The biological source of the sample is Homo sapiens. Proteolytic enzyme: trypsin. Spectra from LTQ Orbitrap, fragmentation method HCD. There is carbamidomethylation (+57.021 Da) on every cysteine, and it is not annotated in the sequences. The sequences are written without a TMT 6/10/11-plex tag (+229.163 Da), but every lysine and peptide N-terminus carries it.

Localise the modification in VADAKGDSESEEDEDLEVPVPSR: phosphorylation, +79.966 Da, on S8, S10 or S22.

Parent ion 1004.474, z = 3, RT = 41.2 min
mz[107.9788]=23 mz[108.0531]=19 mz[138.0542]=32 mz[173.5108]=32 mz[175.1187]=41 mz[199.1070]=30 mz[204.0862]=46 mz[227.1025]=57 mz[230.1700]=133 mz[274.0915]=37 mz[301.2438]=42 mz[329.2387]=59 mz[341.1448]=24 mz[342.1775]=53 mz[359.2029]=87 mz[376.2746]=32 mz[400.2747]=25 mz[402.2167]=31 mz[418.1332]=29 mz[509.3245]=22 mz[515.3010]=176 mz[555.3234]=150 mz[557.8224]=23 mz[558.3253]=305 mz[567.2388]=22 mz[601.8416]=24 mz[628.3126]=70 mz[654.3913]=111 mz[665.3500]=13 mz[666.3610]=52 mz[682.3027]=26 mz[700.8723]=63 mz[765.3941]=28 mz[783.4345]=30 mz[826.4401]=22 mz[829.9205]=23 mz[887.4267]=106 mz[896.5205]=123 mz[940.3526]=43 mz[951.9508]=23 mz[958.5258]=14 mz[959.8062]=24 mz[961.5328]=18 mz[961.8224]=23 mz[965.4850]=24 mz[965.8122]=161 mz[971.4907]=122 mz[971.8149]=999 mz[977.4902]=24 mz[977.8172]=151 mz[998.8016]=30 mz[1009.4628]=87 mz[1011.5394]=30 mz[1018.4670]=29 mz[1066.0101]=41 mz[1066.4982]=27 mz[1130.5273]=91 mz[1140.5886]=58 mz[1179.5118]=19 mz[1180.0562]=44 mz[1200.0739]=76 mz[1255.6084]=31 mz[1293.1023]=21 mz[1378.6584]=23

The assignment to S10 agrees with b8^2 at 601.8416 and b9^2 at 666.3610, while the assignment to S8 does not. y5 at 555.3234, y6 at 654.3913 and y8 at 896.5205 can be explained by S10 but not by S22. S10 is the site: VADAKGDSES[Phospho]EEDEDLEVPVPSR.

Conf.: 0.98
Interpreted peaks: 175.1187 [y1]; 359.2029 [y3]; 555.3234 [y5]; 654.3913 [y6]; 783.4345 [y7]; 896.5205 [y8]; 1011.5394 [y9]; 1140.5886 [y10]; 1255.6084 [y11]; 628.3126 [y11^2]; 329.2387 [b1]; 400.2747 [b2]; 515.3010 [b3]; 558.3253 [b7^2]; 601.8416 [b8^2]; 666.3610 [b9^2]; 1179.5118 [b17^2]; 342.1775 [y3-NH3]; 1200.0739 [y20-H3PO4^2]; 1293.1023 [y22-H3PO4^2]; 700.8723 [b10-H3PO4^2]; 765.3941 [b11-H3PO4^2]; 829.9205 [b12-H3PO4^2]; 887.4267 [b13-H3PO4^2]; 951.9508 [b14-H3PO4^2]; 1009.4628 [b15-H3PO4^2]; 1066.0101 [b16-H3PO4^2]; 1130.5273 [b17-H3PO4^2]; 1180.0562 [b18-H3PO4^2]; 301.2438 [a1]; 971.8149 [prec-H3PO4^3]; 998.8016 [prec-NH3^3]; 230.1700 [tag ion]